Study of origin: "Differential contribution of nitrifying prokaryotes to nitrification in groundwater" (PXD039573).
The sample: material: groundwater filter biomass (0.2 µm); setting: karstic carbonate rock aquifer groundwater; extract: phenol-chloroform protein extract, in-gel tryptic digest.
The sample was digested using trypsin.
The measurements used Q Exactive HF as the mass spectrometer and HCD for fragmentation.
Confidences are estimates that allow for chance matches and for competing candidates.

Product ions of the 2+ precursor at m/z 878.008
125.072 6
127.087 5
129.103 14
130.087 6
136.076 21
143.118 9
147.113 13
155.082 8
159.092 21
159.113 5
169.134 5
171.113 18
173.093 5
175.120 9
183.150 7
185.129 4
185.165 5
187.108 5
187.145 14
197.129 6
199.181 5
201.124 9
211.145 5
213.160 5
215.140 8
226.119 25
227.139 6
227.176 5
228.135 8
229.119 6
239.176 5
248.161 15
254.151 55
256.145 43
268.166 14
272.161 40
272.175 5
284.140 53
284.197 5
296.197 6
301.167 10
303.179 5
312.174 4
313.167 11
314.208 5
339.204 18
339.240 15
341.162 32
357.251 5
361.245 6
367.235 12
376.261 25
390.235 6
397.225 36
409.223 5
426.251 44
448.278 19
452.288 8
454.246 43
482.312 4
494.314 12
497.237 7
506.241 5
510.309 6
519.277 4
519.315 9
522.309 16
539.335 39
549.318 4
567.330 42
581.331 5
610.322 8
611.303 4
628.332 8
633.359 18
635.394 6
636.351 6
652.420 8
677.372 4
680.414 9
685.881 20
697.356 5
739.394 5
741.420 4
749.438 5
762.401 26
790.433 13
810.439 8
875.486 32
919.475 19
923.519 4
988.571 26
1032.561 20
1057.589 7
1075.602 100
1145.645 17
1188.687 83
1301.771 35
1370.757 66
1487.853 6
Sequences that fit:
1. IGPWLISLVE(me)NASITK: less likely, 25%
2. something unlisted: more likely than not, 75%
Observed mass: 1754.001 Da
Fragment ions:
1075.602,y10
1188.687,y11
254.151,ASI-18 internal
426.251,a4
454.246,b4
567.330,b5
272.161,ASI internal
539.335,a5
397.225,PWL internal
1301.771,y12
341.162,GPW internal
875.486,y8
988.571,y9
159.092,immonium W
448.278,y4
633.359,y6
171.113,b2
248.161,y2
268.166,b3
129.103,y1-18
147.113,y1
519.315,y5
680.414,b6
143.118,a2
652.420,a6
1057.589,y10-18
510.309,PWLI internal
361.245,y3
130.087,y1-17
1487.853,y13
296.197,LIS-18 internal
749.438,b7-18
314.208,LIS internal
549.318,b5-18